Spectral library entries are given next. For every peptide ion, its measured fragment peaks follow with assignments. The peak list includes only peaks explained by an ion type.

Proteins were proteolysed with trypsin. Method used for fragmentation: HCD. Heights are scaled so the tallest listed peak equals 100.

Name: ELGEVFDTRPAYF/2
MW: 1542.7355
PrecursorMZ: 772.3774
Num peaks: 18
102.055 28 a(1)
120.081 64 Imm-F
136.075 48 Imm-Y
169.097 12 PA internal
187.072 66 GE internal
201.123 18 EV-CO internal
215.139 74 a(2)
225.124 22 b(2)-H2O
229.118 13 EV internal
243.135 12 b(2)
286.139 18 GEV internal
329.147 17 y(2)
411.189 14 b(4)-H2O
754.390 100 y(6)
869.401 29 y(7)
1016.483 76 y(8)
1115.545 38 y(9)
1301.603 37 y(11)
Estimated confidence: almost certain